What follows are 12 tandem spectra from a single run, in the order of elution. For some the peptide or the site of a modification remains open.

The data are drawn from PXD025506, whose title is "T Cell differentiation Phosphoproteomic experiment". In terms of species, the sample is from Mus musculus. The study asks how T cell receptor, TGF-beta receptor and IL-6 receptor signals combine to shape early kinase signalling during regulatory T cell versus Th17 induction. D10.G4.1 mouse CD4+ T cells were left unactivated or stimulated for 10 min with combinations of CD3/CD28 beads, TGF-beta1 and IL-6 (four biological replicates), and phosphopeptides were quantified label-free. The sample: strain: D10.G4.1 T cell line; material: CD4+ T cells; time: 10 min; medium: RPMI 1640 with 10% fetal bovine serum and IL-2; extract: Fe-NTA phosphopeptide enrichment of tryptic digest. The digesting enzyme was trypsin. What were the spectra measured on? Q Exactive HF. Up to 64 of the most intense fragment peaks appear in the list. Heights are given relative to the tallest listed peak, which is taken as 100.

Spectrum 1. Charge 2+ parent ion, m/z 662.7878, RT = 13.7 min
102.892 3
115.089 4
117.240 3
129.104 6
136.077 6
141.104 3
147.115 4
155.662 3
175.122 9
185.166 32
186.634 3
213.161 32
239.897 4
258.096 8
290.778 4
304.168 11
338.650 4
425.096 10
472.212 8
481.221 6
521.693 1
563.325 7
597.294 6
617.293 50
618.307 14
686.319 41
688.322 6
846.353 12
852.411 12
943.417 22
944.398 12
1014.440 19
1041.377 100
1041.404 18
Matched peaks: {"175.12": "y_1+", "617.29": "y_5+", "1041.38": "y_8+", "213.16": "b_2+", "686.32": "y_6-H3PO4+", "846.35": "y_7-H3PO4+", "1014.44": "y_9-H3PO4+", "185.17": "a_2+"}
Likeliest peptide: VLAPC[+57.0215]S[+79.9663]PSEER, probability 0.99

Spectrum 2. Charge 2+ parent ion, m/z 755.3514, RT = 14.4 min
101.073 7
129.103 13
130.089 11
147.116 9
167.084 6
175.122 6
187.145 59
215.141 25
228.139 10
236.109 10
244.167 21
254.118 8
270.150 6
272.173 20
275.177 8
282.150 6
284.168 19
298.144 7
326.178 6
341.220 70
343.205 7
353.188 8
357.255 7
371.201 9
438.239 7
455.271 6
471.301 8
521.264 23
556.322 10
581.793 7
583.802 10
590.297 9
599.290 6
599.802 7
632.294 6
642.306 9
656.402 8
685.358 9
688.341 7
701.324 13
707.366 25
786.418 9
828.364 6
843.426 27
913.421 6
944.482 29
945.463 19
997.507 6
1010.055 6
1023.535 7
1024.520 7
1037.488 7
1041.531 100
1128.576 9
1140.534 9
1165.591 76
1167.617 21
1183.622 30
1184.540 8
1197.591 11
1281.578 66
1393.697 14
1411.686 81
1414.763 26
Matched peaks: {"147.12": "y_1+", "244.17": "y_2+", "341.22": "y_3+", "455.27": "y_4+", "685.36": "y_6+", "843.43": "y_8+", "944.48": "y_9+", "1041.53": "y_10+", "521.26": "y_10++", "1128.58": "y_11+", "215.14": "b_2+", "129.10": "y_1-H2O+", "130.09": "y_1-NH3+", "438.24": "y_4-NH3+", "1197.59": "y_12-H3PO4+", "599.29": "y_12-H3PO4++", "371.20": "b_4-H3PO4+", "187.15": "a_2+"}
Likeliest peptide: TLS[+79.9663]SPTGTETNPPK, probability 0.75; or TLSS[+79.9663]PTGTETNPPK, probability 0.20
Same sequence; the site is what is uncertain.

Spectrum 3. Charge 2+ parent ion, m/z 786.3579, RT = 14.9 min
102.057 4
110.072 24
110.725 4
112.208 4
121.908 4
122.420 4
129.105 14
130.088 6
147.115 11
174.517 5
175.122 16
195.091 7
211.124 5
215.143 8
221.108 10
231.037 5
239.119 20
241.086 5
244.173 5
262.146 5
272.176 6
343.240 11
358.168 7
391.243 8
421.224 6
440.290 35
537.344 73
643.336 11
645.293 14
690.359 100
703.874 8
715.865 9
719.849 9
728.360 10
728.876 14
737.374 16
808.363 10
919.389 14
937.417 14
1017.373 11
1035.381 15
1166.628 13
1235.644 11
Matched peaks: {"147.12": "y_1+", "343.24": "y_3+", "440.29": "y_4+", "537.34": "y_5+", "1166.63": "y_10+", "239.12": "b_2+", "1035.38": "b_8+", "129.11": "y_1-H2O+", "130.09": "y_1-NH3+", "1235.64": "y_11-H3PO4+", "221.11": "b_2-H2O+", "421.22": "b_4-H3PO4+", "808.36": "b_7-H3PO4+", "937.42": "b_8-H3PO4+", "1017.37": "b_8-H2O+", "211.12": "a_2+", "737.37": "precursor-H3PO4++", "102.06": "imm. E", "110.07": "imm. H"}
Likeliest peptide: HTS[+79.9663]LEEEEPPPVK, probability 0.98

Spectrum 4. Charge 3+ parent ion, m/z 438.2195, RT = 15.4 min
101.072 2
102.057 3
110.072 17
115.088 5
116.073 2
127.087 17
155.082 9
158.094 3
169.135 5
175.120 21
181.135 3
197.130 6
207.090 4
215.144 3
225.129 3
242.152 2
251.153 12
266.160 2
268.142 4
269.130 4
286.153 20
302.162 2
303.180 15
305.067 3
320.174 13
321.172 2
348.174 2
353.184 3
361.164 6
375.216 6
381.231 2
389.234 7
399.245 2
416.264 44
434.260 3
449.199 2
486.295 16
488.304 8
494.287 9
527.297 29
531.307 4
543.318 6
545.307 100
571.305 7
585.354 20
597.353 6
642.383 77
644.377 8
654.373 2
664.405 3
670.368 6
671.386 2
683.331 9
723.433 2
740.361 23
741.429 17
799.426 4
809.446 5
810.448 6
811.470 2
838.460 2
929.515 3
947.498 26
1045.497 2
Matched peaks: {"175.12": "y_1+", "303.18": "y_2+", "416.26": "y_3+", "545.31": "y_4+", "644.38": "y_5+", "741.43": "y_6+", "1045.50": "y_8+", "155.08": "b_2+", "449.20": "b_8++", "158.09": "y_1-NH3+", "286.15": "y_2-NH3+", "527.30": "y_4-H2O+", "810.45": "y_7-H3PO4+", "571.31": "b_6-H3PO4+", "670.37": "b_7-H3PO4+", "127.09": "a_2+", "169.14": "PV-CO internal", "197.13": "PV internal", "242.15": "LQ internal", "251.15": "IH internal", "305.07": "HS[+79.9663] internal", "101.07": "imm. Q", "102.06": "imm. E", "110.07": "imm. H"}
Likeliest peptide: GPIHS[+79.9663]PVELQR, probability 0.99

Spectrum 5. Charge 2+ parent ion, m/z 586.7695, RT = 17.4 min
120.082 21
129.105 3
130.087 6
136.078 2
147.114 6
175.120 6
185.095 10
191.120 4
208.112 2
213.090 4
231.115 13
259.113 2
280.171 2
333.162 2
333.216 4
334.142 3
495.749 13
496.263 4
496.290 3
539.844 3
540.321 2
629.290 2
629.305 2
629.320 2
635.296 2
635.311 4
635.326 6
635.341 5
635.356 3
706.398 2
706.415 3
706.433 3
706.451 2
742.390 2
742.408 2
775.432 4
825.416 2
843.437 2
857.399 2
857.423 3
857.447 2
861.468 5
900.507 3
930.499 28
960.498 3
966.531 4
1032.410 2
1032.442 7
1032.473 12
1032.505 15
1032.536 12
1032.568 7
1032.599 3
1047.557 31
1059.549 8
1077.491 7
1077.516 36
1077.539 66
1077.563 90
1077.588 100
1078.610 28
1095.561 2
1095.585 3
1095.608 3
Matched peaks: {"147.11": "y_1+", "333.22": "y_3+", "706.42": "y_6+", "213.09": "b_2+", "130.09": "y_1-NH3+", "775.43": "y_7-H3PO4+", "185.10": "a_2+", "136.08": "imm. Y"}
Likeliest peptide: DPSS[+79.9663]PLYSVK, probability 0.55; or DPS[+79.9663]SPLYSVK, probability 0.30
Same sequence; the site is what is uncertain.

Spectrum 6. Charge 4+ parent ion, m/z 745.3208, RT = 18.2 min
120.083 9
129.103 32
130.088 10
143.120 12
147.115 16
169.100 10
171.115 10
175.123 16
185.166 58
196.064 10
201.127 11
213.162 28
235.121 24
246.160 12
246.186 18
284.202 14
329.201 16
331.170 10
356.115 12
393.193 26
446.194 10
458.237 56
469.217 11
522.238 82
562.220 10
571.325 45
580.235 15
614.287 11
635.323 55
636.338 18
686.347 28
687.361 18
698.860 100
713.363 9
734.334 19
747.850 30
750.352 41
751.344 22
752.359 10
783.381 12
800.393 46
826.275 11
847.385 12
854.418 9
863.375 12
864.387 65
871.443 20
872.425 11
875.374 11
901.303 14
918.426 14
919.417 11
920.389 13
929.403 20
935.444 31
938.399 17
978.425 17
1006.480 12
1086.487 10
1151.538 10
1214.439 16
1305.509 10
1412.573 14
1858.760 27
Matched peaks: {"175.12": "y_1+", "246.16": "y_2+", "393.19": "y_3+", "522.24": "y_4+", "635.32": "y_5+", "750.35": "y_6+", "864.39": "y_7+", "935.44": "y_8+", "1006.48": "y_9+", "938.40": "b_17++", "458.24": "y_4-CH4SO+", "571.33": "y_5-CH4SO+", "686.35": "y_6-CH4SO+", "800.39": "y_7-CH4SO+", "847.39": "y_7-NH3+", "1086.49": "y_10-NH3+", "580.24": "b_5-H3PO4+", "901.30": "b_8-H2O+", "1214.44": "b_11-H2O+", "1412.57": "b_13-H2O+", "1858.76": "b_17-NH3+", "446.19": "KDDS internal"}
Likeliest peptide: EM[+15.9949]PHS[+79.9663]PSGPESVVKDDSPAANDLEM[+15.9949]AR, probability 0.75; or EM[+15.9949]PHSPS[+79.9663]GPESVVKDDSPAANDLEM[+15.9949]AR, probability 0.10; or another sequence or form, probability 0.15
Same sequence; the site is what is uncertain.

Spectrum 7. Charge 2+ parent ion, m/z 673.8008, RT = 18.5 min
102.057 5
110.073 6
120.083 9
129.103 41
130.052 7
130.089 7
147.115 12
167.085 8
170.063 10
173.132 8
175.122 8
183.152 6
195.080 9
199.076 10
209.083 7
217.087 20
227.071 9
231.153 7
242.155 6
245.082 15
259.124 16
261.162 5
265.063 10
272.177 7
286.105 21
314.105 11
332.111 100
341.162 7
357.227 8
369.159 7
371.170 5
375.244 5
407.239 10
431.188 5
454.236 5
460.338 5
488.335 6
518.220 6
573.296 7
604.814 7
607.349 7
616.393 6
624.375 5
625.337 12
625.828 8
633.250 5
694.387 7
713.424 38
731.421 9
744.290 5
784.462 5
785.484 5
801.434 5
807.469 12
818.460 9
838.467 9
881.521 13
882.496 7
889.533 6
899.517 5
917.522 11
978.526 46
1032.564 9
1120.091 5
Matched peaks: {"375.24": "b_3+", "616.39": "b_5+", "731.42": "b_6+", "917.52": "b_8+", "130.05": "y_1-H2O+", "332.11": "y_3-H3PO4+", "357.23": "b_3-H2O+", "120.08": "imm. F"}
Likeliest peptide: KVFLQDSVDS[+79.9663]E, probability 0.85; or another sequence or form, probability 0.15

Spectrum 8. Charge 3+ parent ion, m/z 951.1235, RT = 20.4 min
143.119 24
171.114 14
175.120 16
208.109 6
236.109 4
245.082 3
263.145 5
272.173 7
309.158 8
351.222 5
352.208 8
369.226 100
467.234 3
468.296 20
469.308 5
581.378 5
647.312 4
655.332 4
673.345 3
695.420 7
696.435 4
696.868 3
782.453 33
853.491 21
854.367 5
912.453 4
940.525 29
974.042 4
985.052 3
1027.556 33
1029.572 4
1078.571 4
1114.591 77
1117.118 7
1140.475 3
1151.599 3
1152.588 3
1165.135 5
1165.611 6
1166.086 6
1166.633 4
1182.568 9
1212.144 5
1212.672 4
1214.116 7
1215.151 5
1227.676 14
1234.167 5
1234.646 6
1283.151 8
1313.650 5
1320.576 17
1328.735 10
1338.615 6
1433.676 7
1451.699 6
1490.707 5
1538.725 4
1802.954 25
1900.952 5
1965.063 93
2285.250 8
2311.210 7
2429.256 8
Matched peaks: {"175.12": "y_1+", "272.17": "y_2+", "369.23": "y_3+", "468.30": "y_4+", "581.38": "y_5+", "695.42": "y_6+", "782.45": "y_7+", "853.49": "y_8+", "940.53": "y_9+", "1027.56": "y_10+", "1114.59": "y_11+", "1227.68": "y_12+", "1328.74": "y_13+", "1214.12": "y_24++", "171.11": "b_2+", "974.04": "y_20-H3PO4++", "1165.14": "y_24-H3PO4++", "143.12": "a_2+"}
Likeliest peptide: AVSS[+79.9663]PPTSPRPGS[+79.9663]AATISSSASNIVPPR, probability 0.50; or AVSS[+79.9663]PPTS[+79.9663]PRPGSAATISSSASNIVPPR, probability 0.25; or AVS[+79.9663]SPPTSPRPGS[+79.9663]AATISSSASNIVPPR, probability 0.10; or AVSS[+79.9663]PPTSPRPGSAAT[+79.9663]ISSSASNIVPPR, probability 0.05
Same sequence; the site is what is uncertain.

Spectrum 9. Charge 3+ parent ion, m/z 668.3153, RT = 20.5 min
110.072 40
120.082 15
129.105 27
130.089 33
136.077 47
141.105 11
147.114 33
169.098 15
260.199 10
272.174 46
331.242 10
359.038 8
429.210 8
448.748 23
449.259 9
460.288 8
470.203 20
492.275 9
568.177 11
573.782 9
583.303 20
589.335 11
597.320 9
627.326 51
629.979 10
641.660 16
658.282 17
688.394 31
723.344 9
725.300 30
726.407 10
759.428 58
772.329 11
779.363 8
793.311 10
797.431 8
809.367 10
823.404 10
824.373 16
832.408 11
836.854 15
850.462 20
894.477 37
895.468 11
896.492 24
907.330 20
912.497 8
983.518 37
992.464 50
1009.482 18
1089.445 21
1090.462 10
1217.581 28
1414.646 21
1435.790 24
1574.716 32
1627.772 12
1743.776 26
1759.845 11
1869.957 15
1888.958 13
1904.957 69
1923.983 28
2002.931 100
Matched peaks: {"147.11": "y_1+", "260.20": "y_2+", "688.39": "y_6+", "759.43": "y_7+", "896.49": "y_8+", "448.75": "y_8++", "983.52": "y_9+", "568.18": "b_4+", "907.33": "b_7+", "658.28": "b_11++", "772.33": "b_13++", "836.85": "b_14++", "130.09": "y_1-NH3+", "597.32": "y_11-NH3++", "895.47": "y_16-H3PO4++", "470.20": "b_4-H3PO4+", "809.37": "b_7-H3PO4+", "1009.48": "b_9-H3PO4+", "1089.45": "b_9-H2O+", "1217.58": "b_11-H3PO4+", "723.34": "b_13-H3PO4++", "1574.72": "b_14-H3PO4+", "2002.93": "precursor+", "110.07": "imm. H"}
Likeliest peptide: DERS[+79.9663]PQNLSHAVEEALK, probability 0.99

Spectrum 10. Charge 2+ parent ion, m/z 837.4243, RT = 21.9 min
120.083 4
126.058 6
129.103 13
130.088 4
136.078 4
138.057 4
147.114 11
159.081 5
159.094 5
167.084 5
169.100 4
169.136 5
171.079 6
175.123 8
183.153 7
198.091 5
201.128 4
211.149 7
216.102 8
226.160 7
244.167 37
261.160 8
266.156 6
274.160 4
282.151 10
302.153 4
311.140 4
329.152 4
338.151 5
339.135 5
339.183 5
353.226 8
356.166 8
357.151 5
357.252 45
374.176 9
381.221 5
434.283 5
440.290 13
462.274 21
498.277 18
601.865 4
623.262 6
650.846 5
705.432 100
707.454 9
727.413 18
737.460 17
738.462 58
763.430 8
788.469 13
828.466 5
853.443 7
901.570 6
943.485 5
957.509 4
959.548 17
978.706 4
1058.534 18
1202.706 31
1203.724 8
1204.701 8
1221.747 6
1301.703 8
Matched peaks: {"147.11": "y_1+", "244.17": "y_2+", "440.29": "y_4+", "705.43": "y_7+", "650.85": "y_12++", "216.10": "b_2+", "129.10": "y_1-H2O+", "130.09": "y_1-NH3+", "788.47": "y_8-H3PO4+", "1202.71": "y_12-H3PO4+", "198.09": "b_2-H2O+", "302.15": "PGF internal", "462.27": "PPAPV internal", "120.08": "imm. F"}
Likeliest peptide: QSGTPGFLT[+79.9663]PPAPVPK, probability 0.85; or QSGT[+79.9663]PGFLTPPAPVPK, probability 0.05
Same sequence; the site is what is uncertain.

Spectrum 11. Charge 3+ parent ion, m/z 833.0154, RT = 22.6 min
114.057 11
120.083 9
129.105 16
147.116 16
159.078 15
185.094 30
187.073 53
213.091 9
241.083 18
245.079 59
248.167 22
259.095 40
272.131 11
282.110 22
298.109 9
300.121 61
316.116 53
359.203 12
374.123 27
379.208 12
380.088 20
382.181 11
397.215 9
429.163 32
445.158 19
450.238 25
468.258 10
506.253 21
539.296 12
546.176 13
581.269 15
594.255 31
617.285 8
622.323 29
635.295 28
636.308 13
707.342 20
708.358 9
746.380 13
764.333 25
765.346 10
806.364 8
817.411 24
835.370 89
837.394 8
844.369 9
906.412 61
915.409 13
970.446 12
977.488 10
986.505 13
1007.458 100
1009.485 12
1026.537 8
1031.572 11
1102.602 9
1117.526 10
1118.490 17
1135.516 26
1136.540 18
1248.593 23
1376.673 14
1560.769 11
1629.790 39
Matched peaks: {"147.12": "y_1+", "248.17": "y_2+", "506.25": "y_4+", "635.30": "y_5+", "764.33": "y_6+", "835.37": "y_7+", "906.41": "y_8+", "1007.46": "y_9+", "1135.52": "y_10+", "1248.59": "y_11+", "1376.67": "y_13+", "1560.77": "y_15+", "114.06": "b_1+", "185.09": "b_2+", "300.12": "b_3+", "429.16": "b_4+", "359.20": "y_3-H2O+", "617.29": "y_5-H2O+", "1117.53": "y_10-H2O+", "1118.49": "y_10-NH3+", "1629.79": "y_16-H3PO4+", "282.11": "b_3-H2O+", "272.13": "a_3+", "159.08": "AD-CO internal", "187.07": "AD internal", "241.08": "EE-H2O internal", "245.08": "DE internal", "259.10": "EE internal", "316.12": "ADE internal", "374.12": "DEE internal", "380.09": "PDS[+79.9663] internal", "445.16": "ADEE internal"}
Likeliest peptide: [+42.0106]-AADEEPDS[+79.9663]PSGALQTAAEEEETK, probability 0.90; or [+42.0106]-AADEEPDSPS[+79.9663]GALQTAAEEEETK, probability 0.10
Same sequence; the site is what is uncertain.

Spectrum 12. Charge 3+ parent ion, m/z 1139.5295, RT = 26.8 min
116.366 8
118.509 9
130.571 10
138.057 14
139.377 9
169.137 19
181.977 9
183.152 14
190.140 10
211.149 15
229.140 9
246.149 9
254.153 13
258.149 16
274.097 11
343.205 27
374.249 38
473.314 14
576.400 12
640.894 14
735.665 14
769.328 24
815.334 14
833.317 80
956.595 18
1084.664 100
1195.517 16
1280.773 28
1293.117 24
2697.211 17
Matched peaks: {"374.25": "y_3+", "473.31": "y_4+", "956.60": "y_8+", "1084.66": "y_10+", "1280.77": "y_12+", "640.89": "y_12++", "833.32": "b_7+", "258.15": "y_2-NH3+", "769.33": "b_7-CH4SO+", "1195.52": "b_11-H3PO4+", "254.15": "a_3+"}
Likeliest peptide: SPPM[+15.9949]EM[+15.9949]QPPVS[+79.9663]PQQSEC[+57.0215]NPVGALQELVVQK, probability 0.45; or SPPM[+15.9949]EM[+15.9949]QPPVSPQQS[+79.9663]EC[+57.0215]NPVGALQELVVQK, probability 0.10; or another sequence or form, probability 0.45
Same sequence; the site is what is uncertain.